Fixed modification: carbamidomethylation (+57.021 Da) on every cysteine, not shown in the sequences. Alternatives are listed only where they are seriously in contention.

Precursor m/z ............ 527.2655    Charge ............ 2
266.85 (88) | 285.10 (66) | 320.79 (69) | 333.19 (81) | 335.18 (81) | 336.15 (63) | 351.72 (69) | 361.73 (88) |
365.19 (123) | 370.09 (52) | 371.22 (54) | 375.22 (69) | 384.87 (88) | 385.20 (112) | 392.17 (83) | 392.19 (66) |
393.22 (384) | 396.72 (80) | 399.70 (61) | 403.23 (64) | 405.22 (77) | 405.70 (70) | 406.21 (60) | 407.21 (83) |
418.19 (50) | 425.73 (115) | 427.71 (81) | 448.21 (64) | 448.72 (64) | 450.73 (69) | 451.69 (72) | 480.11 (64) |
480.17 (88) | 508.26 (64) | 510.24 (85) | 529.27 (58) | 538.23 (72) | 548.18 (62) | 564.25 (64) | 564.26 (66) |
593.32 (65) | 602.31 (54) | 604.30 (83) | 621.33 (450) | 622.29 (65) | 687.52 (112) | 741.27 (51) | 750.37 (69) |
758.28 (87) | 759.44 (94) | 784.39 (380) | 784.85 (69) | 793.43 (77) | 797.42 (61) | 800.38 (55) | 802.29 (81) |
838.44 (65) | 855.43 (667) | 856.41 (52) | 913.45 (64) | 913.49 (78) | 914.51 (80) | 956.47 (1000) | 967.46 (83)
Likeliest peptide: PTAYIDFAR (high, 99%)
Modifications: none
Monoisotopic mass: 1052.5291 Da
Mass error: -12.0 ppm
Share of listed intensity explained: 42%
Termini: one end was not made by the enzyme
Interpreted peaks: 393.22 y3, 621.33 y5, 784.39 y6, 855.43 y7, 956.47 y8, 604.30 y5-17, 336.15 internal TAY

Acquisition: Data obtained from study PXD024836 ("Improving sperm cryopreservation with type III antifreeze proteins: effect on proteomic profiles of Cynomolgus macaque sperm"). Conditions of this sample: organism: Macaca fascicularis; material: sperm. Protein cleavage by trypsin. The experiment used timsTOF Pro as its mass spectrometer.